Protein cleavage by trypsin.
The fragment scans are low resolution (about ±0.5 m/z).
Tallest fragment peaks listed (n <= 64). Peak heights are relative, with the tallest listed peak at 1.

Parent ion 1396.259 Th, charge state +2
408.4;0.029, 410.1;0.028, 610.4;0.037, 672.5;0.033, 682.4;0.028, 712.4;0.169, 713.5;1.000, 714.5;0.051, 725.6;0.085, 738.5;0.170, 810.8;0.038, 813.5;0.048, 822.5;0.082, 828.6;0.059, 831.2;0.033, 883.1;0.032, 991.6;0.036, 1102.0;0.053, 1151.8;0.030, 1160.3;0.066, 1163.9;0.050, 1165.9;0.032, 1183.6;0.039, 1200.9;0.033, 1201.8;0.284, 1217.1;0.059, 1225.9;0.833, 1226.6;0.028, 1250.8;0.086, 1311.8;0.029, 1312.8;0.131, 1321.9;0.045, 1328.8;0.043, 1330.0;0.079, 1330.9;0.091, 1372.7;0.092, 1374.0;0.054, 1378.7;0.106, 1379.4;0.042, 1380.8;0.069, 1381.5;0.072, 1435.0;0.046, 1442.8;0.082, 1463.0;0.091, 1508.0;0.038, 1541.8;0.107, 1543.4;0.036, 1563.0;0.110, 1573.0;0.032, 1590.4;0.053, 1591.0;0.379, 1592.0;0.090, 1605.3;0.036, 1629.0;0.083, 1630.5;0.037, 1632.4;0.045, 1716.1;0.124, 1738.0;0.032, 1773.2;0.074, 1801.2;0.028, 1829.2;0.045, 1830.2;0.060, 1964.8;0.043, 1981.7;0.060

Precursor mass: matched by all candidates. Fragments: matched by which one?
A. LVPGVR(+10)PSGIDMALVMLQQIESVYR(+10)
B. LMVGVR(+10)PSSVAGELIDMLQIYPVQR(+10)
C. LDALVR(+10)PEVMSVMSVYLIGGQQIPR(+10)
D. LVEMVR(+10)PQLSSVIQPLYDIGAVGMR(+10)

Candidate D, LVEMVR(+10)PQLSSVIQPLYDIGAVGMR(+10).

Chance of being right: 0.99
Peak annotations:
- 713.5: y7
- 714.5: y7 isotope
- 738.5: b6
- 828.6: y8
- 991.6: y9
- 1160.3: y21^2+
- 1163.9: b10
- 1201.8: y11
- 1225.9: y22^2+
- 1250.8: b11
- 1311.8: y12-H2O
- 1312.8: y12-NH3
- 1321.9: a12
- 1330.9: y24-H2O^2+
- 1435.0: a13
- 1442.8: y13
- 1463.0: b13
- 1541.8: y14
- 1563.0: a14
- 1573.0: b14-H2O
- 1591.0: b14
- 1592.0: b14 isotope
- 1629.0: y15
- 1716.1: y16
- 1773.2: a16
- 1801.2: b16
- 1829.2: y17
- 1830.2: y17 isotope